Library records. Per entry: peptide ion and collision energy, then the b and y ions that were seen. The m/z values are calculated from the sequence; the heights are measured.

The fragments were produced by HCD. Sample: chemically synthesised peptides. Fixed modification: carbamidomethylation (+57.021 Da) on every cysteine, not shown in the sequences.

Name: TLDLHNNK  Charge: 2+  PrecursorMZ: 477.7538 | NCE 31
215.139 <25> [b2] 330.166 <13> [b3] 370.688 <15> [y6 2+] 375.199 <19> [y3] 427.230 <13> [y7 2+] 512.258 <21> [y4] 625.342 <21> [y5] 740.369 <100> [y6]

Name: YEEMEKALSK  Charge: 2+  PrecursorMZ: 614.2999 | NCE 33
147.113 <23> [y1] 234.145 <42> [y2] 293.113 <100> [b2] 347.229 <14> [y3] 403.726 <6> [y7 2+] 418.266 <29> [y4] 422.156 <35> [b3] 468.247 <24> [y8 2+] 532.768 <27> [y9 2+] 546.361 <27> [y5]
553.196 <3> [b4] 675.404 <32> [y6] 682.239 <5> [b5] 806.444 <47> [y7] 810.334 <3> [b6] 881.371 <11> [b7] 935.487 <91> [y8] 994.455 <9> [b8] 1064.529 <26> [y9] 1081.487 <3> [b9]

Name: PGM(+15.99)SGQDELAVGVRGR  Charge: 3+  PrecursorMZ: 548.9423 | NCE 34
155.081 <32> [b2] 175.119 <11> [y1] 232.140 <5> [y2] 272.669 <2> [y5 2+] 302.117 <13> [b3] 322.204 <2> [y6 2+] 357.722 <5> [y7 2+] 389.149 <2> [b4] 414.264 <13> [y8 2+] 478.785 <39> [y9 2+]
487.310 <1> [y4] 536.299 <21> [y10 2+] 544.331 <5> [y5] 574.229 <2> [b6] 600.328 <11> [y11 2+] 628.839 <51> [y12 2+] 643.400 <4> [y6] 672.355 <100> [y13 2+] 689.256 <4> [b7] 745.873 <18> [y14 2+]
774.383 <55> [y15 2+] 818.299 <4> [b8] 827.521 <2> [y8] 956.564 <2> [y9] 1071.591 <1> [y10]

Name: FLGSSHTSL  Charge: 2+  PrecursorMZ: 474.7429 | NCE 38
110.071 <100> [Imm-H] 132.102 <19> [y1] 219.134 <21> [y2] 261.160 <25> [b2] 318.181 <2> [b3] 320.182 <5> [y3] 457.241 <38> [y4] 544.273 <13> [y5] 631.305 <8> [y6] 688.326 <65> [y7]
801.410 <13> [y8]

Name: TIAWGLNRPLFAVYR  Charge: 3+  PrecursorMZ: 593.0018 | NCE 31
175.119 <3> [y1] 215.139 <16> [b2] 286.176 <4> [b3] 568.322 <3> [y9 2+] 624.864 <3> [y10 2+] 653.375 <36> [y11 2+] 746.415 <33> [y12 2+] 781.933 <100> [y13 2+] 838.475 <2> [y14 2+] 865.493 <5> [y7]

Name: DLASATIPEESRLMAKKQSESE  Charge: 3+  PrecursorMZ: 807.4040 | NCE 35
148.060 <2> [y1] 229.118 <81> [b2] 235.092 <7> [y2] 300.155 <30> [b3] 387.187 <7> [b4] 458.225 <2> [b5] 559.272 <4> [b6] 579.226 <5> [y5] 697.359 <6> [y12 2+] 707.321 <15> [y6]
757.880 <13> [b14 2+] 761.880 <5> [y13 2+] 793.398 <2> [b15 2+] 826.401 <3> [y14 2+] 835.416 <7> [y7] 874.928 <100> [y15 2+] 906.453 <5> [y8] 931.470 <15> [y16 2+] 981.994 <14> [y17 2+] 1017.512 <9> [y18 2+]
1061.028 <12> [y19 2+] 1096.547 <10> [y20 2+]

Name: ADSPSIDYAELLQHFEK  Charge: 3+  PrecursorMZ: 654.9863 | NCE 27
147.113 <8> [y1] 187.071 <55> [b2] 274.103 <22> [b3] 276.155 <4> [y2] 401.216 <3> [y6 2+] 423.224 <10> [y3] 457.758 <8> [y7 2+] 522.280 <3> [y8 2+] 557.798 <4> [y9 2+] 560.283 <15> [y4]
639.330 <10> [y10 2+] 688.341 <16> [y5] 696.843 <32> [y11 2+] 753.385 <24> [y12 2+] 796.901 <57> [y13 2+] 801.425 <18> [y6] 845.428 <100> [y14 2+] 888.944 <54> [y15 2+] 914.509 <10> [y7] 946.457 <10> [y16 2+]
1043.552 <11> [y8] 1114.589 <9> [y9] 1277.652 <4> [y10] 1392.679 <8> [y11]

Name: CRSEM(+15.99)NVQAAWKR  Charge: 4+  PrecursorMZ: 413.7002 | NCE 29
159.073 <9> [b2 2+] 175.119 <71> [y1] 245.150 <11> [y3 2+] 267.110 <22> [b4 2+] 280.669 <11> [y4 2+] 303.214 <33> [y2] 316.187 <10> [y5 2+] 317.139 <58> [b2] 340.628 <19> [b5 2+] 380.217 <29> [y6 2+]
404.171 <28> [b3] 429.751 <31> [y7 2+] 486.772 <27> [y8 2+] 489.293 <66> [y3] 533.214 <100> [b4] 560.330 <46> [y4] 631.367 <92> [y5] 680.249 <13> [b5] 759.426 <49> [y6] 794.292 <8> [b6]

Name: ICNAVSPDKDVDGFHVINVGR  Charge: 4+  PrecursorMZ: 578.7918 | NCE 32
175.119 <13> [y1] 232.140 <9> [y2] 274.122 <48> [b2] 331.209 <6> [y3] 388.165 <9> [b3] 397.735 <50> [y7 2+] 445.252 <36> [y4] 459.202 <13> [b4] 471.269 <5> [y8 2+] 485.928 <4> [y13 3+]
499.780 <56> [y9 2+] 524.271 <4> [y14 3+] 550.756 <10> [b10 2+] 552.588 <4> [b15 3+] 556.622 <40> [y15 3+] 557.294 <29> [y10 2+] 558.336 <100> [y5] 585.632 <50> [y16 3+] 606.828 <20> [y11 2+] 618.655 <15> [y17 3+]
642.334 <30> [y18 3+] 657.404 <79> [y6] 664.341 <25> [y12 2+] 680.348 <72> [y19 3+] 713.349 <2> [b20 3+] 733.692 <93> [y20 3+] 785.902 <16> [y14 2+] 794.463 <26> [y7] 828.378 <2> [b15 2+] 834.429 <73> [y15 2+]
877.945 <85> [y16 2+] 927.479 <22> [y17 2+] 941.532 <3> [y8] 962.997 <8> [y18 2+] 985.477 <1> [b9] 998.553 <21> [y9] 1113.580 <12> [y10] 1212.648 <6> [y11] 1327.675 <7> [y12] 1371.621 <2> [b13]

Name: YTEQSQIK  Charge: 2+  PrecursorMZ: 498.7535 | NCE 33
147.113 <15> [y1] 260.197 <11> [y2] 265.118 <24> [b2] 388.255 <7> [y3] 475.287 <44> [y4] 603.346 <35> [y5] 732.389 <100> [y6] 833.436 <96> [y7]

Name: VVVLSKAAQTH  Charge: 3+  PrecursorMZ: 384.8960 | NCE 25
156.077 <21> [y1] 199.144 <38> [b2] 257.124 <9> [y2] 298.213 <2> [b3] 328.180 <8> [y6 2+] 371.696 <30> [y7 2+] 428.238 <46> [y8 2+] 456.220 <8> [y4] 477.772 <100> [y9 2+] 527.257 <11> [y5]
527.306 <21> [y10 2+] 655.352 <12> [y6] 742.384 <31> [y7] 855.468 <9> [y8]

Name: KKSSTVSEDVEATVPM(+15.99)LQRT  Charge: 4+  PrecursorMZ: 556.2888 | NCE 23
120.066 <9> [y1] 129.102 <5> [b2 2+] 276.167 <2> [y2] 381.202 <100> [y6 2+] 404.225 <4> [y3] 430.737 <2> [y7 2+] 454.896 <3> [b13 3+] 481.743 <3> [b9 2+] 517.309 <8> [y4] 531.277 <4> [b10 2+]
581.300 <1> [y10 2+] 595.799 <8> [b11 2+] 631.317 <9> [b12 2+] 664.345 <4> [y5] 681.841 <41> [b13 2+] 731.375 <35> [b14 2+] 761.397 <47> [y6] 853.419 <2> [b16 2+]

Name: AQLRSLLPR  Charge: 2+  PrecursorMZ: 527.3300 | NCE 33
175.119 <55> [y1] 200.103 <50> [b2] 272.172 <42> [y2] 313.187 <5> [b3] 385.256 <16> [y3] 427.782 <10> [y7 2+] 469.288 <12> [b4] 491.811 <4> [y8 2+] 498.340 <12> [y4] 556.320 <4> [b5]
585.372 <42> [y5] 669.404 <22> [b6] 782.488 <100> [b7] 879.541 <16> [b8]